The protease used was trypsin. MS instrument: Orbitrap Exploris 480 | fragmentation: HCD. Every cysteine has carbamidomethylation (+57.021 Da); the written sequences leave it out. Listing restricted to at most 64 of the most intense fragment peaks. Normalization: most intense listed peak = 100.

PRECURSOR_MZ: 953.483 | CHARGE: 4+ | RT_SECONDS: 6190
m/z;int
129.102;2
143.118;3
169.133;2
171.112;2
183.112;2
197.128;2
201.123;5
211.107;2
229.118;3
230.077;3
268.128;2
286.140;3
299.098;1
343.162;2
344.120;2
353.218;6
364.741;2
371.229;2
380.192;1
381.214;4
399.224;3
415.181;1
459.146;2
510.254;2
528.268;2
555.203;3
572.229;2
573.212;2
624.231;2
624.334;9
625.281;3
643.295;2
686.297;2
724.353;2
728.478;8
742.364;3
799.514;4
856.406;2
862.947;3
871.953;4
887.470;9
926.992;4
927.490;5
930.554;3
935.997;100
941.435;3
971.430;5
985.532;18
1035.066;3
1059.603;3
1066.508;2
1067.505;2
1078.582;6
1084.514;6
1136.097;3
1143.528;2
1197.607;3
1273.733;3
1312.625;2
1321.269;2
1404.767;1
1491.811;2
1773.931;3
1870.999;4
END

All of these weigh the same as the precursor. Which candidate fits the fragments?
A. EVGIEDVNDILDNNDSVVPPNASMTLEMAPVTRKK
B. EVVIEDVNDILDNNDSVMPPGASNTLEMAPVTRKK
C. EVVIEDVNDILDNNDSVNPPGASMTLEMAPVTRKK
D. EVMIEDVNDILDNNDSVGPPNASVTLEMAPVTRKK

It's A: EVGIEDVNDILDNNDSVVPPNASMTLEMAPVTRKK. A count of matched b and y ions gives 28 for A, 7 for B, 9 for C and 7 for D.

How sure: fairly confident
Identified fragments: 129.102 is y1-H2O, 143.118 is internal GI-CO, 169.133 is internal VP-CO, 171.112 is internal GI, 197.128 is internal VP, 201.123 is a2, 211.107 is b2-H2O, 229.118 is b2, 230.077 is internal ND, 268.128 is b3-H2O, 286.140 is b3, 343.162 is internal NDI, 344.120 is internal DNN, 364.741 is y6++, 371.229 is a4, 380.192 is internal PPNA, 381.214 is b4-H2O, 399.224 is b4, 415.181 is internal GIED, 459.146 is internal DNND, 510.254 is b5-H2O, 528.268 is b5, 624.334 is y17+++, 625.281 is b6-H2O, 643.295 is b6, 724.353 is b7-H2O, 728.478 is y6, 742.364 is b7, 799.514 is y7, 856.406 is b8, 887.470 is y16++, 926.992 is y17-H2O++, 927.490 is y17-NH3++, 930.554 is y8, 935.997 is y17++, 971.430 is b9, 985.532 is y18++, 1035.066 is y19++, 1059.603 is y9, 1066.508 is b10-H2O, 1067.505 is b10-H2O iso1, 1078.582 is y20++, 1084.514 is b10, 1136.097 is y21++, 1197.607 is b11, 1273.733 is y11, 1312.625 is b12, 1404.767 is y12, 1491.811 is y13, 1773.931 is y16, 1870.999 is y17